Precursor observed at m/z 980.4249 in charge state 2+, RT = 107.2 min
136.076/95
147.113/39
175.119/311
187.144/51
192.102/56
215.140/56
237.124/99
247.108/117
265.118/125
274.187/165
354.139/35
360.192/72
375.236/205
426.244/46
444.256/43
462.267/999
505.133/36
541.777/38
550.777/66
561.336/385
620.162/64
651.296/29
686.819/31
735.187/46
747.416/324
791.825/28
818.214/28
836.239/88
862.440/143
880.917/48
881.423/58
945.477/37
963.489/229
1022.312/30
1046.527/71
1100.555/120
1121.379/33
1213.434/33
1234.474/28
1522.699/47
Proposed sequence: YTITDDC(+47.98)HTDWVSTVR [very likely]
Precursor error: +1.8 ppm
Explained intensity: 84%
Backbone bonds with an ion: 11 of 15
From protein: Small ribosomal subunit protein RACK1 (rack-1, Q21215)
Residues whose order the peaks leave open: Y1-T2, T4-C7
Fragment matches: {"136.076": "Y immonium", "175.119": "y1", "187.144": "int(TI-CO)", "215.140": "int(TI)", "237.124": "a2", "247.108": "b2-H2O", "265.118": "b2", "274.187": "y2", "354.139": "int(HTD)", "360.192": "b3-H2O", "375.236": "y3", "444.256": "y4-H2O", "462.267": "y4", "505.133": "int(DC(+47.98)HT)", "541.777": "y9-H2O(2+)", "550.777": "y9(2+)", "561.336": "y5", "747.416": "y6", "791.825": "y13(2+)", "862.440": "y7", "945.477": "y8-H2O", "963.489": "y8", "1100.555": "y9", "1213.434": "b10"}

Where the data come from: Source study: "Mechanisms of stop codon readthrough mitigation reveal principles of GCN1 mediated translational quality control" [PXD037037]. Organisms in this study: Caenorhabditis elegans and Homo sapiens. The proteins had been digested by trypsin. Fragmentation by HCD; spectra measured on Q Exactive HF.